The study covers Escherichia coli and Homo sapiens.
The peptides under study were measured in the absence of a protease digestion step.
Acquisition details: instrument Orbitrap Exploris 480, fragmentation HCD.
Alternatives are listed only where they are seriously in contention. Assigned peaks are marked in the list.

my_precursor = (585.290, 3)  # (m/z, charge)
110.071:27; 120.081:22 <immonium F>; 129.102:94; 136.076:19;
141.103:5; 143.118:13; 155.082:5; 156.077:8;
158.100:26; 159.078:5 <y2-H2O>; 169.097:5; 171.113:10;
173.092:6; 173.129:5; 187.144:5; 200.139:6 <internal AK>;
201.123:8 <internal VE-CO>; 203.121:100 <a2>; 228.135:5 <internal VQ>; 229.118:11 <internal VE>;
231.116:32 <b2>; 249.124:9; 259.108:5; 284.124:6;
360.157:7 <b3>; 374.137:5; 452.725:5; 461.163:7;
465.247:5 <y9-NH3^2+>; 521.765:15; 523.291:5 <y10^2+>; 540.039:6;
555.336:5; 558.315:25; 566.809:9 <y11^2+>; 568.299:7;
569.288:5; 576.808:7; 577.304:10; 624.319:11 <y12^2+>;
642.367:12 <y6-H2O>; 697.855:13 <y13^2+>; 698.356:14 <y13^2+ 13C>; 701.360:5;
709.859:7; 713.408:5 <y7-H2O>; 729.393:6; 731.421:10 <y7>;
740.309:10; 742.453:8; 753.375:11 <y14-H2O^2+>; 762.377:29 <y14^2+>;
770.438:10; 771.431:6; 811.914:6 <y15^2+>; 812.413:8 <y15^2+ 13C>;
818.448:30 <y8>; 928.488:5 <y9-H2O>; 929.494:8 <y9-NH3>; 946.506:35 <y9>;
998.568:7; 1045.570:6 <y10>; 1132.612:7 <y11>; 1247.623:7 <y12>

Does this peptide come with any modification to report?
No, nothing to report.

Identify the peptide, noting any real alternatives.
MVEFDSVQSAQRAKAS
Est. probability: 99%

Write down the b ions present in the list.
b2 and b3.

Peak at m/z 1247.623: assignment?
The ion y12 gives the peak at m/z 1247.623; it corresponds to the last 12 residues (DSVQSAQRAKAS), charge 1+.

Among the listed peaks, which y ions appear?
y7, y8, y9, y10, y11, y12, y13, y14 and y15.